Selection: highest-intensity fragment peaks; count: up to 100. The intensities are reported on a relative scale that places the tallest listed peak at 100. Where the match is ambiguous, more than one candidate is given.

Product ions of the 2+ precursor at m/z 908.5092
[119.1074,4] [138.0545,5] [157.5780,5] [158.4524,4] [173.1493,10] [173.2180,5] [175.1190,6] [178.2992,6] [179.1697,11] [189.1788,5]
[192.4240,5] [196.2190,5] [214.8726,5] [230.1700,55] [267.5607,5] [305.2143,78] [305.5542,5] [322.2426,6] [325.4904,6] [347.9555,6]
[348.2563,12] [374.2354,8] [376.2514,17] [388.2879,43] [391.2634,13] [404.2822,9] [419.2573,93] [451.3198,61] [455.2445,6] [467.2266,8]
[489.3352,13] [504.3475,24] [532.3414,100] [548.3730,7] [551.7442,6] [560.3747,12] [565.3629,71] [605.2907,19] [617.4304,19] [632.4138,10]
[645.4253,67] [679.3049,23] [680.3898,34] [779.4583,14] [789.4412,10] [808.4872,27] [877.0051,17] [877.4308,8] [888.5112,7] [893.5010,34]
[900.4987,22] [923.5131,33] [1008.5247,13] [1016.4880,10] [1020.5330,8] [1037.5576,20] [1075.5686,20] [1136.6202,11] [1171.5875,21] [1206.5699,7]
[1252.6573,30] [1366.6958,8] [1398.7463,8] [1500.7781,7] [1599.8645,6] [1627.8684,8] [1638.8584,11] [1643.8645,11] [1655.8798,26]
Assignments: 451.32 y1 +K[TMTpro], 565.36 y2 +N, 680.39 y3 +D, 779.46 y4 +V, 893.50 y5 +N, 1008.52 y6 +D, 1171.59 y7 +Y, 419.26 b1 +[TMTpro]-N, 532.34 b2 +L, 645.43 b3 +I, 808.49 b4 +Y, 923.51 b5 +D, 1037.56 b6 +N, 1136.62 b7 +V, 1020.53 b6-NH3, 391.26 a1, 504.35 a2, 617.43 a3, 305.21 intact tag
Top candidate: [TMTpro]-NLIYDNVDNK[TMTpro]
Conf.: 0.99
Other possibilities: nothing close
Formula: C68[13C]14H132N16[15N]4O25 | Theoretical neutral mass: 1815.0024 Da | Intensity explained: 56% | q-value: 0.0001 | Organism: Mus musculus | Neutral mass: 1815.004 Da

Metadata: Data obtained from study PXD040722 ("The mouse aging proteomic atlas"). The sample originates from Mus musculus. Recorded for this sample: strain: C57BL/6J; genotype: wild type; mixed in run: ages 6, 15, 24 and 30 months. Proteolytic enzyme: trypsin. The data come from Orbitrap Fusion Lumos.